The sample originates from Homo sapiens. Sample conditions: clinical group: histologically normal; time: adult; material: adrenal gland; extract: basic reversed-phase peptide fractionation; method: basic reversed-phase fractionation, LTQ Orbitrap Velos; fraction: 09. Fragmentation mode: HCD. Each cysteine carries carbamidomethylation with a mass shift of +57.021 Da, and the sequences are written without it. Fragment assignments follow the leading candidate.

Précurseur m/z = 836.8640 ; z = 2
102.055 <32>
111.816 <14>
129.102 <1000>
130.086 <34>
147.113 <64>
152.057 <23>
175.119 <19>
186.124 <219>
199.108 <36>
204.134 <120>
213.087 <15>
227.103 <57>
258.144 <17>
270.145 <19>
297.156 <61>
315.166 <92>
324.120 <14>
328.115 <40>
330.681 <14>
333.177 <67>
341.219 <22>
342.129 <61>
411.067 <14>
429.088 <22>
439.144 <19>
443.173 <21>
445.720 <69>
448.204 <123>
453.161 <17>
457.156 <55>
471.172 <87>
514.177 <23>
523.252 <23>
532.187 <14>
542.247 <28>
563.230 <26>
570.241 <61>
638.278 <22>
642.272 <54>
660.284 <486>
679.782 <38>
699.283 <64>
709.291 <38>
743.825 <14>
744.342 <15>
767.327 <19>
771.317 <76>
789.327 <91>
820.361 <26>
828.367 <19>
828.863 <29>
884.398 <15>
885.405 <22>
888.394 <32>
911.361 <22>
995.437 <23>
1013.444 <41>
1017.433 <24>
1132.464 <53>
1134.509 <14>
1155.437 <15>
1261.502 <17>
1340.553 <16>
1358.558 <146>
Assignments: 147.113 [y1 +K] | 204.134 [y2 +G] | 333.177 [y3 +E] | 448.204 [y4 +D] | 563.230 [y5 +D] | 660.284 [y6 +P] | 789.327 [y7 +E] | 888.394 [y8 +V] | 1017.433 [y9 +E] | 1132.464 [y10 +D] | 1261.502 [y11 +E] | 1358.558 [y12 +P] | 679.782 [y12++] | 743.825 [y13++ +K] | 315.166 [b3 +EGK] | 884.398 [b8] | 1013.444 [b9 +E] | 1340.553 [b12 +PDD] | 129.102 [y1-H2O] | 130.086 [y1-NH3] | 186.124 [y2-H2O] | 642.272 [y6-H2O] | 771.317 [y7-H2O] | 297.156 [b3-H2O] | 523.252 [b5-H2O] | 638.278 [b6-H2O] | 767.327 [b7-H2O] | 995.437 [b9-H2O] | 102.055 [a1] | 199.108 [internal PE-CO] | 213.087 [internal PD] | 227.103 [internal PE] | 324.120 [internal PED-H2O] | 328.115 [internal PDD] | 342.129 [internal PED] | 457.156 [internal EPDD] | 471.172 [internal PEDE] | 514.177 [internal PDDEG] | 570.241 [internal PEDEV] | 699.283 [internal PEDEVE]
Candidate sequences:
- EGKPEDEVEPDDEGK (prob. 99%)
Matched intensity: 87%
Order not shown by the fragments: E1-G2